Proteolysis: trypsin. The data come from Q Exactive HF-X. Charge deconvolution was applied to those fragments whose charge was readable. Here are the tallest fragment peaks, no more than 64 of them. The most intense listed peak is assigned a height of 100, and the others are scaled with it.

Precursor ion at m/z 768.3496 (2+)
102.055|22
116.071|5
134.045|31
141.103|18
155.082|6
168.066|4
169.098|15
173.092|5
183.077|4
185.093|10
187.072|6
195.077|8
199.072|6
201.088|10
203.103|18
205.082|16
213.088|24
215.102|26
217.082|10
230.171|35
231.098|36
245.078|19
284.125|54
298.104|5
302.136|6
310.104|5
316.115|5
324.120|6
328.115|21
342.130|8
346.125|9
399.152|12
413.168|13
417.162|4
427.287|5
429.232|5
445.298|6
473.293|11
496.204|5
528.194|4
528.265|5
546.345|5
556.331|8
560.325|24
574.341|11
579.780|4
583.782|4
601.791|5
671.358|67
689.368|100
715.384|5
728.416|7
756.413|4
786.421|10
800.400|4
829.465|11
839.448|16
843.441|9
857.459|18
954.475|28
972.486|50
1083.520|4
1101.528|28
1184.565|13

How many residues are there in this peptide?
12 residues in total.

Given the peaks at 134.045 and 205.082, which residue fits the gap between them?
The separation is 71.037, consistent with alanine (A) at residue mass 71.037.

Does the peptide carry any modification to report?
Yes, the peptide carries a TMT 6/10/11-plex tag on K3.

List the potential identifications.
ESK[TMT6plex]DPADETEAD - firm, 99%

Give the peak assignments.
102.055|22 [a1]
116.071|5 [n/a]
134.045|31 [y1]
141.103|18 [int PA-28]
155.082|6 [n/a]
168.066|4 [n/a]
169.098|15 [int PA]
173.092|5 [int EA-28]
183.077|4 [int EA-18]
185.093|10 [int DP-28]
187.072|6 [y2-18]
195.077|8 [n/a]
199.072|6 [b2-18]
201.088|10 [int EA]
203.103|18 [int ET-28]
205.082|16 [y2]
213.088|24 [int DP]
215.102|26 [n/a]
217.082|10 [b2]
230.171|35 [whole tag]
231.098|36 [int ET]
245.078|19 [int DE]
284.125|54 [int DPA]
298.104|5 [n/a]
302.136|6 [int TEA]
310.104|5 [n/a]
316.115|5 [y3-18]
324.120|6 [n/a]
328.115|21 [int DET-18]
342.130|8 [n/a]
346.125|9 [int DET]
399.152|12 [int DPAD]
413.168|13 [int PADE]
417.162|4 [y4-18]
427.287|5 [int SK[TMT6plex]-18]
429.232|5 [b6^2]
445.298|6 [int SK[TMT6plex]]
473.293|11 [int K[TMT6plex]D]
496.204|5 [n/a]
528.194|4 [n/a]
528.265|5 [n/a]
546.345|5 [a3]
556.331|8 [b3-18]
560.325|24 [int SK[TMT6plex]D]
574.341|11 [b3]
579.780|4 [n/a]
583.782|4 [n/a]
601.791|5 [b9^2]
671.358|67 [b4-18]
689.368|100 [b4]
715.384|5 [n/a]
728.416|7 [n/a]
756.413|4 [n/a]
786.421|10 [b5]
800.400|4 [n/a]
829.465|11 [a6]
839.448|16 [b6-18]
843.441|9 [n/a]
857.459|18 [b6]
954.475|28 [b7-18]
972.486|50 [b7]
1083.520|4 [b8-18]
1101.528|28 [b8]
1184.565|13 [b9-18]

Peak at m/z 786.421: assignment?
Ion b5 is the peak at m/z 786.421: the first 5 residues (ESKDP), charge 1+.

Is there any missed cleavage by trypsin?
The sequence shows 1: after K3.

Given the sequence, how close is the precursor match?
m/z (calc) = 768.3492; error = +0.6 ppm.